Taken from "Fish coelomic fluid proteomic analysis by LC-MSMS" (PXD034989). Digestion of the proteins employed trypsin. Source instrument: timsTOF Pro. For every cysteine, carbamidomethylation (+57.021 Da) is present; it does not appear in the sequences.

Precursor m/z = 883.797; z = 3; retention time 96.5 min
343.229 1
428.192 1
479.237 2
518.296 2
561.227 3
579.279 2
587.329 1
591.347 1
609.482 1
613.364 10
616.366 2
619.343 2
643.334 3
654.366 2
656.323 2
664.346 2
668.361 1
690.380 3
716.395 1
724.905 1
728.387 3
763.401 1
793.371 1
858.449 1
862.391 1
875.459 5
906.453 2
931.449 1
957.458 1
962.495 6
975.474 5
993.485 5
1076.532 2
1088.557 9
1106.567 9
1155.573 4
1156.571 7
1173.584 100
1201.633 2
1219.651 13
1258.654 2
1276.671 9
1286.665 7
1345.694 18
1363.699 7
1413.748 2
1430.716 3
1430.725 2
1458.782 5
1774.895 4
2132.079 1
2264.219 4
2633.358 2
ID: LLSGFTADTSLLGSLPNSFDPIVER
Conf.: 99%
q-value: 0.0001
Measured neutral mass: 2648.369 Da
Assigned peaks: 518.296 -> b5, 561.227 -> internal PNSFD, 591.347 -> a6, 613.364 -> y5, 619.343 -> b6, 690.380 -> b7, 728.387 -> y6, 763.401 -> y14-H2O^2, 875.459 -> y7, 906.453 -> b9, 962.495 -> y8, 975.474 -> b10-H2O, 993.485 -> b10, 1076.532 -> y9, 1088.557 -> b11-H2O, 1106.567 -> b11, 1155.573 -> y10-H2O, 1173.584 -> y10, 1201.633 -> b12-H2O, 1219.651 -> b12, 1258.654 -> b13-H2O, 1276.671 -> b13, 1286.665 -> y11, 1345.694 -> b14-H2O, 1363.699 -> b14, 1430.725 -> y13, 1458.782 -> b15-H2O, 2132.079 -> y20